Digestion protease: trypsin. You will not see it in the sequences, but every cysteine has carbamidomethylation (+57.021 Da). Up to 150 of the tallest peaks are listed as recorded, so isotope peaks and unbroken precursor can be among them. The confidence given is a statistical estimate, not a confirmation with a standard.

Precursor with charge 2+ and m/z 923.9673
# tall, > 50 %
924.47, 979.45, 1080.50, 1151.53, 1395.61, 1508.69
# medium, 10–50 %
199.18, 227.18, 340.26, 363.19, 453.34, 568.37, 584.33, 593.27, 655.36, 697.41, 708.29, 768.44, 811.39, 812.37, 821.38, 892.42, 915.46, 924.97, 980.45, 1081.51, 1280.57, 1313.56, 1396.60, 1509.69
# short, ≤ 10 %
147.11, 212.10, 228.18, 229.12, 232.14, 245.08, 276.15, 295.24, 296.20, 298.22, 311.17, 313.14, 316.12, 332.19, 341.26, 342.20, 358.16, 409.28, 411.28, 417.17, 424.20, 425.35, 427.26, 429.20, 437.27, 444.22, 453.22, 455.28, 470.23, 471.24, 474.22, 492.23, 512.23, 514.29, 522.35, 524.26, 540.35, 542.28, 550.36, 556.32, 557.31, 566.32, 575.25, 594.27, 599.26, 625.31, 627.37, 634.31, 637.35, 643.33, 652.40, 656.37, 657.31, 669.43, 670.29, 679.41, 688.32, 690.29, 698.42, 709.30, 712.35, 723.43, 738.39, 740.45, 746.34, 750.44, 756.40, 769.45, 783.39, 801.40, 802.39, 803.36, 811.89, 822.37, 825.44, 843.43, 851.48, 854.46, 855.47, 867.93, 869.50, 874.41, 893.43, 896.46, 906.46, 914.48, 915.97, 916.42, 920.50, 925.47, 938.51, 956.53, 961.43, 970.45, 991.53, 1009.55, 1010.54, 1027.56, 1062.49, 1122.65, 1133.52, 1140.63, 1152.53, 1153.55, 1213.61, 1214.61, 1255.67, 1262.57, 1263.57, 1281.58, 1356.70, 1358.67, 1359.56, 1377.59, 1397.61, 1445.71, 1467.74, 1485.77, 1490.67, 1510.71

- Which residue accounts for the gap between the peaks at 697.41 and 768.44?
  With a residue mass of 71.04, alanine (A) matches the gap of 71.03.

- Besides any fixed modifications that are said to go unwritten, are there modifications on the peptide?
  No, there is none to report.

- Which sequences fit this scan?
  ILLLDEATSALDNDSEK, 99%

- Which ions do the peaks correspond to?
  147.11: y1 | 199.18: a2 | 227.18: b2 | 228.18: b2 13C | 276.15: y2 | 316.12: internal DEA | 340.26: b3 | 341.26: b3 13C | 342.20: internal LLD | 358.16: internal LDE | 363.19: y3 | 425.35: a4 | 429.20: internal LDEA | 453.34: b4 | 455.28: internal LLLD | 471.24: internal LLDE | 550.36: b5-H2O | 568.37: b5 | 679.41: b6-H2O | 697.41: b6 | 698.42: b6 13C | 740.45: a7 | 750.44: b7-H2O | 768.44: b7 | 769.45: b7 13C | 851.48: b8-H2O | 869.50: b8 | 915.46: p-NH3²⁺ | 915.97: p-NH3²⁺ 13C | 938.51: b9-H2O | 956.53: b9 | 1009.55: b10-H2O | 1010.54: b10-H2O 13C | 1027.56: b10 | 1122.65: b11-H2O | 1140.63: b11 | 1255.67: b12 | 1467.74: b14-NH3 | 1490.67: y14-NH3

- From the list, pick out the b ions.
  b2, b3, b4, b5, b6, b7, b8, b9, b10, b11 and b12.

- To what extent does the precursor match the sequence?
  A theoretical m/z of 923.9677 puts the error at -0.4 ppm.